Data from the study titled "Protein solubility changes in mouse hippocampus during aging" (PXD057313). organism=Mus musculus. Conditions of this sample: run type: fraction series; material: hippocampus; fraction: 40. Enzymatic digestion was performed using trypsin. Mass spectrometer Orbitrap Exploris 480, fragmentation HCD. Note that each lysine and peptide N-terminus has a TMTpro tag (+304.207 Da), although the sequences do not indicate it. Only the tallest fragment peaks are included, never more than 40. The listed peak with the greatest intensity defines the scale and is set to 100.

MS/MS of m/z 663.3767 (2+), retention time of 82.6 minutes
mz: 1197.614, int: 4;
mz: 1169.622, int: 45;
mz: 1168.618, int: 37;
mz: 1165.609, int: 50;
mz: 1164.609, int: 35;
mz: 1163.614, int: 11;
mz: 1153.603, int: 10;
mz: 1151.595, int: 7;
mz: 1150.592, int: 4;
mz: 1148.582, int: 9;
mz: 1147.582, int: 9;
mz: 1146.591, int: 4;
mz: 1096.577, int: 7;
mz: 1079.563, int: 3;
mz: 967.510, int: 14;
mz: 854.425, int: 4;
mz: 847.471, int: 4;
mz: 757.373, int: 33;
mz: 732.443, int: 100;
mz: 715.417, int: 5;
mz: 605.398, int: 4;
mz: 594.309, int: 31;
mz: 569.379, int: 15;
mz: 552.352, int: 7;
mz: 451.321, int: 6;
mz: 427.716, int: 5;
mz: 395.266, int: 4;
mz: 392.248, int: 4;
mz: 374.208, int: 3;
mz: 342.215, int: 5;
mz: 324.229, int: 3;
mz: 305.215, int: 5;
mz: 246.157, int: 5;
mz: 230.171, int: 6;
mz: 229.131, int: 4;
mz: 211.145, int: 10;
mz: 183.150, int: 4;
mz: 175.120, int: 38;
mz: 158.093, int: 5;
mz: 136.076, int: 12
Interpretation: SSDYPLIAR, 0.99
Modified residues: only the fixed ones
Elemental formula: C53[13C]7H97N13[15N]2O18
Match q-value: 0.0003
Protein's organism: Mus musculus
Observed mass: 1324.739 Da
Residues the ladder does not order: none
Fragment matches: 732.443 y6; 175.120 y1; 757.373 b4; 594.309 b3; 569.379 y5; 967.510 b6; 136.076 imm. Y; 211.145 internal PL; 552.352 y5-NH3; 246.157 y2; 305.215 whole tag; 715.417 y6-NH3; 342.215 y3-NH3; 158.093 y1-NH3; 229.131 y2-NH3; 183.150 internal PL-CO; 392.248 b1; 847.471 y7; 395.266 internal PLIA; 854.425 b5; 324.229 internal PLI; 374.208 internal YPL